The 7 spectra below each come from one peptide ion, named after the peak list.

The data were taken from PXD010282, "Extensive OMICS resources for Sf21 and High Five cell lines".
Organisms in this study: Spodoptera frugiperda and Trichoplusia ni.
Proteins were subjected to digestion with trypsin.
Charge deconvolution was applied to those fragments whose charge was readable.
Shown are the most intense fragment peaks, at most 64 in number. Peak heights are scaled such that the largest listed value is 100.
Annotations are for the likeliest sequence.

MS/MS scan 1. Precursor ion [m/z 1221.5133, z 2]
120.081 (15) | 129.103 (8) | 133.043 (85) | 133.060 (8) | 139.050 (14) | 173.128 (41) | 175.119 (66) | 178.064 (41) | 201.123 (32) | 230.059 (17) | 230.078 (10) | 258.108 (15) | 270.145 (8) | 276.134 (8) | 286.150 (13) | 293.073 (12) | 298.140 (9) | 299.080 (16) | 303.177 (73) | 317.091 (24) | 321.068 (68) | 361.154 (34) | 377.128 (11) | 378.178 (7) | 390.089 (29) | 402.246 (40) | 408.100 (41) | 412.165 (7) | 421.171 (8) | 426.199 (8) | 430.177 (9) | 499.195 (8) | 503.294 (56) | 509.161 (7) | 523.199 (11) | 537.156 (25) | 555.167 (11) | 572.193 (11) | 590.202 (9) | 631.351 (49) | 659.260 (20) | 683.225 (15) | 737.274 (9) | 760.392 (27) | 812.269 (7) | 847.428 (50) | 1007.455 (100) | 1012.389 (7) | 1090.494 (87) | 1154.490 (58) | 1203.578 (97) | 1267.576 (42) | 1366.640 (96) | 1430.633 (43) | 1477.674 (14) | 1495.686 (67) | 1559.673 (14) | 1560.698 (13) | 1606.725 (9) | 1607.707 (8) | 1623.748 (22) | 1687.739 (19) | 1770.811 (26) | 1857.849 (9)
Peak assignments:
* 175.12 = y1
* 303.18 = y2
* 402.25 = y3
* 503.29 = y4
* 631.35 = y5
* 760.39 = y6
* 847.43 = y7
* 1007.46 = y8
* 1154.49 = y9
* 1267.58 = y10
* 1430.63 = y11
* 1559.67 = y12
* 1687.74 = y13
* 201.12 = b2
* 361.15 = b3
* 1012.39 = b8
* 286.15 = y2-NH3
* 1090.49 = y9-CH4SO
* 1203.58 = y10-CH4SO
* 1366.64 = y11-CH4SO
* 1495.69 = y12-CH4SO
* 1623.75 = y13-CH4SO
* 1770.81 = y14-CH4SO
* 1857.85 = y15-CH4SO
* 590.20 = b5-H2O
* 737.27 = b6-H2O
* 173.13 = a2
* 258.11 = int(QE)
* 276.13 = int(FQ)
* 293.07 = int(C[Carbamidomethyl]C[Carbamidomethyl]-CO)
* 321.07 = int(C[Carbamidomethyl]C[Carbamidomethyl])
* 390.09 = int(C[Carbamidomethyl]C[Carbamidomethyl]S-H2O)
* 408.10 = int(C[Carbamidomethyl]C[Carbamidomethyl]S)
* 421.17 = int(QEY)
* 523.20 = int(C[Carbamidomethyl]SFQ)
* 555.17 = int(C[Carbamidomethyl]C[Carbamidomethyl]SF)
* 120.08 = immonium F
* 133.04 = immonium C(cam)
Putative peptide: TVC[Carbamidomethyl]C[Carbamidomethyl]SFQEYLM[Oxidation]C[Carbamidomethyl]SEQTVQR (near certain, 99%)

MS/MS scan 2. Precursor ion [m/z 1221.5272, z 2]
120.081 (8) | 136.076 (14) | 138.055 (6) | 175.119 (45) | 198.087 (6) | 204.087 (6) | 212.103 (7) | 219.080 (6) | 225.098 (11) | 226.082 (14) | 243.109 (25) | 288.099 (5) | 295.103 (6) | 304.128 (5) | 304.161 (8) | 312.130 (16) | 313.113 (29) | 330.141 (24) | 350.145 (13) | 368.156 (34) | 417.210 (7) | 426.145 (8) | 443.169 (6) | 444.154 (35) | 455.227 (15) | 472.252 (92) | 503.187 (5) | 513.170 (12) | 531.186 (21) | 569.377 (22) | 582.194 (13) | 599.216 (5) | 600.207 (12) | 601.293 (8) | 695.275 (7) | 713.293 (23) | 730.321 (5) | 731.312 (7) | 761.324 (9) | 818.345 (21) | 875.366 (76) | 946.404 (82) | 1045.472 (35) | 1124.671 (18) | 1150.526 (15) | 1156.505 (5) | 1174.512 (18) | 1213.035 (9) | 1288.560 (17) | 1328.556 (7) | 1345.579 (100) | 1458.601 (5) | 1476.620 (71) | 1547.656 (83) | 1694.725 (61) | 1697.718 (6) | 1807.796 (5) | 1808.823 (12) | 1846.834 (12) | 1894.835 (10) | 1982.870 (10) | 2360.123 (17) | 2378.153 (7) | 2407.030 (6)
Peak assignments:
* 175.12 = y1
* 304.16 = y2
* 472.25 = y4
* 601.29 = y5
* 761.32 = y6
* 818.35 = y7
* 875.37 = y8
* 946.40 = y9
* 1045.47 = y10
* 1174.51 = y11
* 1288.56 = y12
* 1345.58 = y13
* 1476.62 = y14
* 1547.66 = y15
* 1694.73 = y16
* 1807.80 = y17
* 1894.84 = y18
* 243.11 = b2
* 330.14 = b3
* 455.23 = y4-NH3
* 1156.51 = y11-H2O
* 1328.56 = y13-NH3
* 1458.60 = y14-H2O
* 225.10 = b2-H2O
* 226.08 = b2-NH3
* 312.13 = b3-H2O
* 313.11 = b3-NH3
* 443.17 = b4-H2O
* 444.15 = b4-NH3
* 531.19 = b5-NH3
* 730.32 = b7-H2O
* 219.08 = int(SM)
* 120.08 = immonium F
Putative peptide: QNSMSSLFAMGNEVAGGC[Carbamidomethyl]EPAER (near certain, 99%)

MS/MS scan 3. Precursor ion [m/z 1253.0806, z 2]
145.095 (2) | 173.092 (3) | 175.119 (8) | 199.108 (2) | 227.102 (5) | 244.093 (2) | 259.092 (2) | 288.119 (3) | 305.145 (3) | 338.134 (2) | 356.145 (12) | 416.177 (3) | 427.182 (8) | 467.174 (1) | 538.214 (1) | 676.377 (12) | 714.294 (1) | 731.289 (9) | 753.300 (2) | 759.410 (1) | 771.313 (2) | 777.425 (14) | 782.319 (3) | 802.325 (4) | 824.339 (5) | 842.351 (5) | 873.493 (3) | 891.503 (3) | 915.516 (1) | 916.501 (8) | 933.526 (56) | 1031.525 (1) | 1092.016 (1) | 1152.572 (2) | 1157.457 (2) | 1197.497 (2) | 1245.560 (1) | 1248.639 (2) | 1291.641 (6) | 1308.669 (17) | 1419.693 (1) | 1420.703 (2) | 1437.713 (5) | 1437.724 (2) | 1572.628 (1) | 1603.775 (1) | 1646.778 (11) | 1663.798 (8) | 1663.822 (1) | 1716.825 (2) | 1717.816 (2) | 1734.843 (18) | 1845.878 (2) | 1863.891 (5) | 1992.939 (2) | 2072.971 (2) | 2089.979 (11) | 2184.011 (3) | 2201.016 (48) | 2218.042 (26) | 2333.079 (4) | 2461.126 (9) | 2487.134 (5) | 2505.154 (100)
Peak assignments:
* 175.12 = y1
* 676.38 = y5
* 933.53 = y7
* 1308.67 = y10
* 1437.71 = y11
* 1663.80 = y13
* 1734.84 = y14
* 1863.89 = y15
* 1992.94 = y16
* 2089.98 = y17
* 2218.04 = y18
* 2333.08 = y19
* 173.09 = b2
* 288.12 = b3
* 416.18 = b4
* 771.31 = b7
* 842.35 = b8
* 1197.50 = b11
* 1572.63 = b14
* 915.52 = y7-H2O
* 916.50 = y7-NH3
* 1031.53 = y8-NH3
* 1291.64 = y10-NH3
* 1419.69 = y11-H2O
* 1646.78 = y13-NH3
* 1716.83 = y14-H2O
* 1717.82 = y14-NH3
* 1845.88 = y15-H2O
* 2072.97 = y17-NH3
* 2201.02 = y18-NH3
* 753.30 = b7-H2O
* 824.34 = b8-H2O
* 145.10 = a2
* 2505.15 = prec
* 199.11 = int(PE-CO)
* 227.10 = int(PE)
* 244.09 = int(DQ)
* 259.09 = int(EE)
* 338.13 = int(PEE-H2O)
* 356.15 = int(PEE)
* 427.18 = int(PEEA)
* 731.29 = int(PEEPYD)
* 1420.70 = y11-H2O isotope
Putative peptide: TADQPEEAPEEPYDTRPLYQR (near certain, 99%)

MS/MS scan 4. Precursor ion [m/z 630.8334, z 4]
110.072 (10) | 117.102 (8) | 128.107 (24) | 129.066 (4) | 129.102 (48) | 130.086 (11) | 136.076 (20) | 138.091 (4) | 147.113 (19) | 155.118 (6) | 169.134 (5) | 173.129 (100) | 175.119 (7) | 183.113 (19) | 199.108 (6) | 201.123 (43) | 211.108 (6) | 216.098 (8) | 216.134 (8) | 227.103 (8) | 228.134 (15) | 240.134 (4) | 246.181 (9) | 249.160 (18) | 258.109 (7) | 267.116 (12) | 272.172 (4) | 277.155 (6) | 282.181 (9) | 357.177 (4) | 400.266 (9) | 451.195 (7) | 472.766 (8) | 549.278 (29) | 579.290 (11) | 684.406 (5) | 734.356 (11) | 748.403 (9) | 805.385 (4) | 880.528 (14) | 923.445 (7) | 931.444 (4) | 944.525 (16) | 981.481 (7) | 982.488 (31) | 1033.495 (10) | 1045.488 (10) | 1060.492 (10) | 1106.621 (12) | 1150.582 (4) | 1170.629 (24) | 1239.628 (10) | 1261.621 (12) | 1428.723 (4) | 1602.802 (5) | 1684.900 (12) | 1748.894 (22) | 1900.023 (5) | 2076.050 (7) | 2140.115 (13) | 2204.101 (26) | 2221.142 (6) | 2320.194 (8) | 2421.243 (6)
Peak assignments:
* 147.11 = y1
* 246.18 = y2
* 173.13 = y3++
* 748.40 = y6
* 944.53 = y8
* 472.77 = y8++
* 1170.63 = y10
* 1748.89 = y15
* 2221.14 = y19
* 2320.19 = y20
* 2421.24 = y21
* 201.12 = b2
* 129.10 = y1-H2O
* 130.09 = y1-NH3
* 684.41 = y6-CH4SO
* 880.53 = y8-CH4SO
* 1106.62 = y10-CH4SO
* 1684.90 = y15-CH4SO
* 1900.02 = y17-CH4SO
* 2076.05 = y18-NH3
* 2204.10 = y19-NH3
* 183.11 = b2-H2O
* 282.18 = b3-H2O
* 199.11 = int(PE-CO)
* 216.13 = int(SK)
* 227.10 = int(PE)
* 228.13 = int(VQ)
* 258.11 = int(QE)
* 357.18 = int(VQE)
* 451.20 = int(PSHE)
* 579.29 = int(PSHEK)
* 110.07 = immonium H
Putative peptide: VTVQESKPSHEKPEPVQM[Oxidation]QVVK (very likely, 90%)

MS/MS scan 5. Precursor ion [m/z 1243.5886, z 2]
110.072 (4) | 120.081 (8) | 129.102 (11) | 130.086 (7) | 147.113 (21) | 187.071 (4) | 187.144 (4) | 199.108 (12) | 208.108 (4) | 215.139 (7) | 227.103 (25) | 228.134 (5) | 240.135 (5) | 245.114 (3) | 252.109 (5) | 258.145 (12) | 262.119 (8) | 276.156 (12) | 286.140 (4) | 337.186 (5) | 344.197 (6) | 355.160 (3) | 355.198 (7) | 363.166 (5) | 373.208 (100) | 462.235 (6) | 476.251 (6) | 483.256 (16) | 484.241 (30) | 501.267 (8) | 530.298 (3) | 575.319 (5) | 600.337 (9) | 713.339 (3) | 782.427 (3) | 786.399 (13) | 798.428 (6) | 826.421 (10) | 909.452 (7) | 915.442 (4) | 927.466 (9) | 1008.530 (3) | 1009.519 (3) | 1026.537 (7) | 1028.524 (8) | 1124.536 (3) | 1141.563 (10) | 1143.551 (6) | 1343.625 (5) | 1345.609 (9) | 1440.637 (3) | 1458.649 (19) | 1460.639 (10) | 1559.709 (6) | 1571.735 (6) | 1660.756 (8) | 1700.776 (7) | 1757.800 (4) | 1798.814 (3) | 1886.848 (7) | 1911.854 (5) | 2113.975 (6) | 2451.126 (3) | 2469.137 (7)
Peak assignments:
* 147.11 = y1
* 276.16 = y2
* 373.21 = y3
* 501.27 = y4
* 600.34 = y5
* 786.40 = y7
* 915.44 = y8
* 1028.52 = y9
* 1143.55 = y10
* 1345.61 = y12
* 1460.64 = y13
* 1559.71 = y14
* 1660.76 = y15
* 1911.85 = y17
* 215.14 = b2
* 476.25 = b4
* 575.32 = b5
* 826.42 = b7
* 927.47 = b8
* 1026.54 = b9
* 1141.56 = b10
* 1343.63 = b12
* 1458.65 = b13
* 1571.74 = b14
* 1700.78 = b15
* 1757.80 = b16
* 1886.85 = b17
* 2113.98 = b19
* 129.10 = y1-H2O
* 130.09 = y1-NH3
* 258.15 = y2-H2O
* 355.20 = y3-H2O
* 483.26 = y4-H2O
* 484.24 = y4-NH3
* 344.20 = b3-H2O
* 909.45 = b8-H2O
* 1008.53 = b9-H2O
* 1009.52 = b9-NH3
* 1124.54 = b10-NH3
* 1440.64 = b13-H2O
* 187.14 = a2
* 798.43 = a7
* 187.07 = int(EG)
* 199.11 = int(PE-CO)
* 227.10 = int(PE)
* 228.13 = int(VQ)
* 252.11 = int(NH)
* 262.12 = int(FN)
* 286.14 = int(GEV)
* 355.16 = int(QPE)
* 363.17 = int(TFN)
* 462.24 = int(TFNV)
* 110.07 = immonium H
* 120.08 = immonium F
Putative peptide: ITFNVNHTVDSDDLEGEVQPEK (near certain, 99%)

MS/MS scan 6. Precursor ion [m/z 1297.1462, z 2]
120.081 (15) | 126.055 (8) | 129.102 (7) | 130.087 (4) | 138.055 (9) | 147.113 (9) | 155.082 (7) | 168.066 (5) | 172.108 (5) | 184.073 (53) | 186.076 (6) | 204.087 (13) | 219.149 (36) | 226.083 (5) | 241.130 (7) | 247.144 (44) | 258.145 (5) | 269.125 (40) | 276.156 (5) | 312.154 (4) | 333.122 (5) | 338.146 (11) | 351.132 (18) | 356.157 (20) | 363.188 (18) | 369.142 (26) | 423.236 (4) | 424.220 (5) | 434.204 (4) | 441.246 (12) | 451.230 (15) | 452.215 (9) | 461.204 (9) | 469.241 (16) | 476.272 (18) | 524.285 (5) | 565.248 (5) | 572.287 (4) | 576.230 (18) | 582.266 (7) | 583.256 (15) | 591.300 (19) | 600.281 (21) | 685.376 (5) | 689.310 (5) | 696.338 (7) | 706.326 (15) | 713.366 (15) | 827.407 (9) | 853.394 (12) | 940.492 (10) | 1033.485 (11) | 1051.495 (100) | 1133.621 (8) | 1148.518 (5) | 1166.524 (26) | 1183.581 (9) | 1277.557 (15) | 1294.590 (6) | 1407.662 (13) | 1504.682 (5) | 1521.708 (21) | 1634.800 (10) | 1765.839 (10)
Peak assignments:
* 147.11 = y1
* 276.16 = y2
* 363.19 = y3
* 476.27 = y4
* 591.30 = y5
* 706.33 = y6
* 853.39 = y7
* 1051.50 = y9
* 1166.52 = y10
* 1294.59 = y11
* 1407.66 = y12
* 1521.71 = y13
* 1634.80 = y14
* 1765.84 = y15
* 247.14 = b2
* 129.10 = y1-H2O
* 130.09 = y1-NH3
* 258.15 = y2-H2O
* 1033.49 = y9-H2O
* 1148.52 = y10-H2O
* 1277.56 = y11-NH3
* 1504.68 = y13-NH3
* 219.15 = a2
* 155.08 = int(PG)
* 269.13 = int(PGN)
* 356.16 = int(PGNS)
* 461.20 = int(DPTF)
* 469.24 = int(PGNSL)
* 576.23 = int(PTFDD)
* 600.28 = int(PGNSLM)
* 689.31 = int(PTFDDL)
* 120.08 = immonium F
Putative peptide: VFLPGNSLMINLQDPTFDDLSEK (near certain, 99%)

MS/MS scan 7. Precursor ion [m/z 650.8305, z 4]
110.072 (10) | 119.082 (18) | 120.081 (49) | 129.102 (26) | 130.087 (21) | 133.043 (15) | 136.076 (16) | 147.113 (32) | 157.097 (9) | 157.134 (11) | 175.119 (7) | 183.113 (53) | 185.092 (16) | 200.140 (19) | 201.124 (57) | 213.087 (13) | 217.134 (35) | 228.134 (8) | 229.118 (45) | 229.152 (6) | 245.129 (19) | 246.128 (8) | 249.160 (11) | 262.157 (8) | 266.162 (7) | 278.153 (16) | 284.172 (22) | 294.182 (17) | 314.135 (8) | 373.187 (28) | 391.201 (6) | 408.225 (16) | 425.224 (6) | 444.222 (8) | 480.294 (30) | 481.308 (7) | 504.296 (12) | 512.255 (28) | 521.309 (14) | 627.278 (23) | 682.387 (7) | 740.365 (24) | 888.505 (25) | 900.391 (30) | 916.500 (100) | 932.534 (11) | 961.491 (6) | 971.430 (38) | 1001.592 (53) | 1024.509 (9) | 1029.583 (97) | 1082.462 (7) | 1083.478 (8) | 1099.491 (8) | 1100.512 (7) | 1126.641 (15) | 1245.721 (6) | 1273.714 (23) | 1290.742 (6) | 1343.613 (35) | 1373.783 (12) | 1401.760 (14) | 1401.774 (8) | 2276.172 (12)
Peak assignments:
* 147.11 = y1
* 278.15 = y2
* 425.22 = y3
* 512.26 = y4
* 627.28 = y5
* 740.37 = y6
* 900.39 = y7
* 971.43 = y8
* 1099.49 = y9
* 1343.61 = y11
* 229.12 = b2
* 129.10 = y1-H2O
* 130.09 = y1-NH3
* 1082.46 = y9-NH3
* 201.12 = a2
* 314.14 = int(PSE)
* 373.19 = int(PFQ)
* 444.22 = int(PFQA)
* 682.39 = int(PSEIVR)
* 110.07 = immonium H
* 120.08 = immonium F
* 133.04 = immonium C(cam)
Putative peptide: LDPSEIVRPHIPFQAC[Carbamidomethyl]LDSFMK (near certain, 99%)